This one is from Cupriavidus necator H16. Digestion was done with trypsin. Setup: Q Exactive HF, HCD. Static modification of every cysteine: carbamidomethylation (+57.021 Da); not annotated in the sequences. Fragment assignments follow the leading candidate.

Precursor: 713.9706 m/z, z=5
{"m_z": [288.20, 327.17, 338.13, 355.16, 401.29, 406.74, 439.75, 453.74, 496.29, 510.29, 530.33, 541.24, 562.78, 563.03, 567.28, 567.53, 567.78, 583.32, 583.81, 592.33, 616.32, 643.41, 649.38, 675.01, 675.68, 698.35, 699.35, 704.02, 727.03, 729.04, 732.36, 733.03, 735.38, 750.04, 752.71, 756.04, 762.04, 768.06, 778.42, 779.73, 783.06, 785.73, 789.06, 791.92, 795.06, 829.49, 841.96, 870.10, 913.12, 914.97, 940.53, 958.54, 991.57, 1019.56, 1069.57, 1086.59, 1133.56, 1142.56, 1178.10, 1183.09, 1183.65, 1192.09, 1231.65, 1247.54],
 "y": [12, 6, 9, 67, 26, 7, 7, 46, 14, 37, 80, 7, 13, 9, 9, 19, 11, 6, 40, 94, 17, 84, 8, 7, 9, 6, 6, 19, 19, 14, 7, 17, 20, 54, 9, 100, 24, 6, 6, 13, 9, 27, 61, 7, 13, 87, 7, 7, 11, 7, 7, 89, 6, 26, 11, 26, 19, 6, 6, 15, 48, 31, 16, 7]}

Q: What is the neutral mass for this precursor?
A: The m/z less the proton mass (1.00728), all multiplied by 5, is 3564.817 Da.

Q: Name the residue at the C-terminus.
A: Arginine, symbol R.

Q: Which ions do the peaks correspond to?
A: 288.20 = y2; 401.29 = y3; 530.33 = y4; 643.41 = y5; 829.49 = y6; 958.54 = y7; 1086.59 = y8; 1183.65 = y9; 592.33 = y9^2+; 649.38 = b5; 778.42 = b6; 453.74 = b7^2+; 1019.56 = b8; 510.29 = b8^2+; 1231.65 = b10; 616.32 = b10^2+; 735.38 = b12^2+; 791.92 = b13^2+; 914.97 = b15^2+; 675.01 = b17^3+; 704.02 = b18^3+; 733.03 = b19^3+; 1142.56 = b20^2+; 762.04 = b20^3+; 1192.09 = b21^2+; 795.06 = b21^3+; 870.10 = b23^3+; 913.12 = b24^3+; 406.74 = y6-NH3^2+; 940.53 = y7-H2O; 1069.57 = y8-NH3; 583.32 = y9-H2O^2+; 583.81 = y9-NH3^2+; 1133.56 = b20-H2O^2+; 1183.09 = b21-H2O^2+; 991.57 = a8; 355.16 = PQE internal; 541.24 = PQEW internal

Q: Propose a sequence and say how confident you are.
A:
1. IREIHEQIPDTHLVM(ox)HGSSSVPQEWLEIIR (0.99)

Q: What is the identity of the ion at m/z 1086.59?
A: Ion y8 is the peak at m/z 1086.59: the last 8 residues (QEWLEIIR), charge 1+.

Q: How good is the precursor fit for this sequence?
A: Since the calculated m/z is 713.9702, the error works out to +0.5 ppm.

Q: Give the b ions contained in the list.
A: b5, b6, b7, b8, b10, b12, b13, b15, b17, b18, b19, b20, b21, b23 and b24.

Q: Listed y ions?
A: y2, y3, y4, y5, y6, y7, y8 and y9.